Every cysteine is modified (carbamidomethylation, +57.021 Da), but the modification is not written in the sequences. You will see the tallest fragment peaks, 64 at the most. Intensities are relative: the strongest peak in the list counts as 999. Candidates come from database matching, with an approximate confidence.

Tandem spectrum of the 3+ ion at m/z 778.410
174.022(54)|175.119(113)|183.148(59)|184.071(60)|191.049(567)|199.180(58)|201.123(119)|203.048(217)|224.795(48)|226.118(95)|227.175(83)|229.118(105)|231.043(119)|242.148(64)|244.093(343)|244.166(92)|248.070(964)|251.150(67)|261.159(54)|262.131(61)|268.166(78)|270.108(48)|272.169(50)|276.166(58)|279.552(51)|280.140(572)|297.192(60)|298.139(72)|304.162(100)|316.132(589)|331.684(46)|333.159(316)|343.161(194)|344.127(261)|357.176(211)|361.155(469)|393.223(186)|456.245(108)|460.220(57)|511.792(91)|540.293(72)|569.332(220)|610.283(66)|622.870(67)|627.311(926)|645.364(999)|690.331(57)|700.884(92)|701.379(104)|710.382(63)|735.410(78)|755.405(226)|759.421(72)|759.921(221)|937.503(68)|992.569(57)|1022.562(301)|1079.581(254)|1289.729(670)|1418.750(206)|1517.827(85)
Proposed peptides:
1. (carb)-M(ox)GLVDQLVEPLGPGLKPPEER | 0.99
Modified residues: carbamylation on the N-terminus and oxidation on M1
Monoisotopic mass: 2332.2097 Da
Share of listed intensity explained: 68%
Backbone bonds with an ion: 13 of 20
Protein: Trifunctional enzyme subunit alpha, mitochondrial (HADHA, P40939)
Location: 215-235
Species: Homo sapiens
Peak assignments: 175.119 [y1], 184.071 [b2-CH4SO], 191.049 [b1], 201.123 [int(VE-CO)], 229.118 [int(VE)], 242.148 [int(QL)], 244.093 [int(DQ)], 248.070 [b2], 268.166 [int(PLG)], 304.162 [y2], 333.159 [a3], 343.161 [int(VDQ)], 357.176 [int(DQL)], 361.155 [b3], 456.245 [int(LVDQ)], 460.220 [b4], 511.792 [y9(2+)], 540.293 [y10(2+)], 610.283 [y5-NH3], 627.311 [y5], 645.364 [y12(2+)], 700.884 [y13-H2O(2+)], 701.379 [y13-NH3(2+)], 755.405 [y6], 759.421 [y14(2+)], 937.503 [y17(2+)], 1022.562 [y9], 1079.581 [y10], 1289.729 [y12], 1418.750 [y13], 1517.827 [y14]

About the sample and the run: Organism: Homo sapiens. Recorded for this sample: material: lung tissue; clinical group: lung squamous cell carcinoma tumor; method: label-free LC-MS/MS, Q Exactive, basic reversed-phase fractionation; fraction: bRPLC fraction 06. Proteins were cut into peptides with trypsin. Note that fragmentation was by HCD.